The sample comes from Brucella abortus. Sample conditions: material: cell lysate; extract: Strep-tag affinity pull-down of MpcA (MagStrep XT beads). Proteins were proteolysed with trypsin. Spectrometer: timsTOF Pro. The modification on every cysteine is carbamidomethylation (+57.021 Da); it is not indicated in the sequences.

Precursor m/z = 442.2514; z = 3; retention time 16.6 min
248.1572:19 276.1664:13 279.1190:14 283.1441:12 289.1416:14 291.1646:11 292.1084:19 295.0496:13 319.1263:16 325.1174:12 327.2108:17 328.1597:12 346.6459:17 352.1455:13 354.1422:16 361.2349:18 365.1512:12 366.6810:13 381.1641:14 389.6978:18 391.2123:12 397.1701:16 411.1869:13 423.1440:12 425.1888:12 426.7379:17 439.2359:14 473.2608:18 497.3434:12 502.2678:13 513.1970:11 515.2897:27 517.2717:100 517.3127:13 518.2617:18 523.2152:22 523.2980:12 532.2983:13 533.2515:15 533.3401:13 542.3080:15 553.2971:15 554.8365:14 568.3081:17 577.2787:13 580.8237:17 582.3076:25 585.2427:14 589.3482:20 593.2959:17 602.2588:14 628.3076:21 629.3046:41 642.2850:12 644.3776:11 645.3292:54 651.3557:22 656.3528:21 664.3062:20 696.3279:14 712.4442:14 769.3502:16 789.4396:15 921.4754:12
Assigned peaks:
m/z 276.1664: b_2
m/z 517.2717: y_4
m/z 533.3401: int KKLY
m/z 580.8237: y_9-NH3(2+)
m/z 628.3076: y_5-NH3
m/z 645.3292: y_5
m/z 921.4754: y_7
Proposed peptide: FKKLYQDNIR
How sure: 0.99
Mods: none | Elemental formula: C61H97N17O16 | Monoisotopic mass: 1323.7299 Da | Explained intensity: 20% | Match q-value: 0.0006 | Measured neutral mass: 1323.732 Da